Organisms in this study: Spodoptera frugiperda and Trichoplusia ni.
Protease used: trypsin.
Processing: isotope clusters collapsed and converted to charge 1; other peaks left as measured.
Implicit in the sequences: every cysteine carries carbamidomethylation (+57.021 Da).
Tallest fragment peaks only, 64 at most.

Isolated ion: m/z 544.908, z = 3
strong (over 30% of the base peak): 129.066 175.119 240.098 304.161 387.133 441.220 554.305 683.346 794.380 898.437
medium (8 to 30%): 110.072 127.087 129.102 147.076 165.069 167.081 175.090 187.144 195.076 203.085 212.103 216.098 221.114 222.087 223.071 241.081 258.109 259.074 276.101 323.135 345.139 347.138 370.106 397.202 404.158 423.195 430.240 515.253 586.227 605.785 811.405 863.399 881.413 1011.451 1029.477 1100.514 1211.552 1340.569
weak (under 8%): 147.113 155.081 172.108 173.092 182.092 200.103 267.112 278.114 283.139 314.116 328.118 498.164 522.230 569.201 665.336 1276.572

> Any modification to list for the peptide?
Yes, the peptide bears oxidation on M3.

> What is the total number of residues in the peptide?
Its length is 13 residues.

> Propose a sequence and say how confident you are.
EQM[+15.9949]QAMSQEIHER
Est. probability: 99%
Runners-up: none

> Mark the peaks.
immonium H (110.072), internal QA-CO (172.108), internal AM-CO (175.090), y1 (175.119), internal QA (200.103), internal AM (203.085), internal SQ (216.098), y3^2 (221.114), b2-H2O (240.098), b2-NH3 (241.081), b2 (258.109), internal QM[+15.9949] (276.101), y2 (304.161), internal SQE (345.139), internal M[+15.9949]QA (347.138), b3-H2O (387.133), y6-H2O^2 (397.202), internal QM[+15.9949]Q (404.158), y3 (441.220), y4 (554.305), b5-H2O (586.227), y10-H2O^2 (605.785), y5-H2O (665.336), y5 (683.346), y6-NH3 (794.380), y6 (811.405), y7-NH3 (881.413), y7 (898.437), y8 (1029.477), y9 (1100.514), y10-NH3 (1211.552)

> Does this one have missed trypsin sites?
It has none.

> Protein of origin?
Klaroid protein (LOC118264038, A0A9R0EGD7, Spodoptera frugiperda), residues 523 to 535; number of other genes with the same peptide: 3.